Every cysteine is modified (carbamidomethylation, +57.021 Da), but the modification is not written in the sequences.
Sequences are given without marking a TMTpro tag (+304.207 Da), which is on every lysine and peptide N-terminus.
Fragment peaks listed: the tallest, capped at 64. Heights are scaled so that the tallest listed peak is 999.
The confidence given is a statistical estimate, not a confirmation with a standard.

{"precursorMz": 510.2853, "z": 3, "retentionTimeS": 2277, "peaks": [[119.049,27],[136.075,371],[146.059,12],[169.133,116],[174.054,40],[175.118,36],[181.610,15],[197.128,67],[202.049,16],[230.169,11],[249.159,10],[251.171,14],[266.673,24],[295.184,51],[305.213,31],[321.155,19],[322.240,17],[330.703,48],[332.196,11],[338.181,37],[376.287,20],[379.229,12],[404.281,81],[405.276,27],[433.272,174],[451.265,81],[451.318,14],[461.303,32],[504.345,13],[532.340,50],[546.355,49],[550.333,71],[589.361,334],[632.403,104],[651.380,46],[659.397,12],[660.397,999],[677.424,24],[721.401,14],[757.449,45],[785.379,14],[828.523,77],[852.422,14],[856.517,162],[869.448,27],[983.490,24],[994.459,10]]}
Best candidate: QINW[Dioxidation]TVLYR (prob. 90%)
Modifications: dioxidation on W4
Backbone bonds with an ion: 8 of 8
Order not fixed by the main ion series: none
Assigned peaks: Imm-Y (136.075), y1 (175.118), whole tag (305.213), y2-NH3 (321.155), y2 (338.181), a1 (405.276), b1 (433.272), y3 (451.265), b2 (546.355), y4 (550.333), a3 (632.403), y5 (651.380), b3 (660.397), y6-NH3 (852.422), y6 (869.448), y7 (983.490)

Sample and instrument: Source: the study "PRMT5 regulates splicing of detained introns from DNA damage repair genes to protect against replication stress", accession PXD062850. Taxon: Homo sapiens. Experimental condition: material: Merkel cell carcinoma cells. Cleaved with trypsin. The spectra come from Orbitrap Eclipse, and fragmentation was by HCD.